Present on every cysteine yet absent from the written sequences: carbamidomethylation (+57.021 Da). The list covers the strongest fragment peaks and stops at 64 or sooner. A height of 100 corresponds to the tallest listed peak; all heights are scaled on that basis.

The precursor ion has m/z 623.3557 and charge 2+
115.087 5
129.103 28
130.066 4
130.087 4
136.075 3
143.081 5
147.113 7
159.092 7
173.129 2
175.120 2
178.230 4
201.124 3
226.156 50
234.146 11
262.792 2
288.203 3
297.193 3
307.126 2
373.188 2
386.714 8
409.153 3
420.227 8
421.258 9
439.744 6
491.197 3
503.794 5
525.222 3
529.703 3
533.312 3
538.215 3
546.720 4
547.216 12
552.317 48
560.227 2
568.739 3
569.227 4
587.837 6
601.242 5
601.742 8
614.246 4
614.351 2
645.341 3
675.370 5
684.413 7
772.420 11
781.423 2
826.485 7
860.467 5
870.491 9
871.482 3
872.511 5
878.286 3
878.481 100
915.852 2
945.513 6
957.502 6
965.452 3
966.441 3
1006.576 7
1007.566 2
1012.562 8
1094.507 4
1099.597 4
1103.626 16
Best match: AAPKPTFLWSK (prob. 99%)
Modified residues: none
Chemical formula: C61H92N14O14
Error: +4.1 ppm
Share of listed intensity explained: 69%
Backbone bonds with an ion: 9 of 10
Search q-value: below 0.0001
Order taken from the database: T6-F7
Ions assigned: 147.113 [y1], 234.146 [y2], 420.227 [y3], 533.312 [y4], 781.423 [y6], 878.481 [y7], 439.744 [y7^2], 1006.576 [y8], 503.794 [y8^2], 1103.626 [y9], 552.317 [y9^2], 587.837 [y10^2], 143.081 [b2], 826.485 [b8], 1012.562 [b9], 1099.597 [b10], 129.103 [y1-H2O], 130.087 [y1-NH3], 860.467 [y7-H2O], 115.087 [a2], 614.351 [prec-H2O^2], 226.156 [internal PK], 297.193 [internal APK], 645.341 [internal PTFLW], 684.413 [internal PKPTFL], 159.092 [W immonium]

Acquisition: Proteolysis: trypsin. Setup: Orbitrap Fusion Lumos, HCD.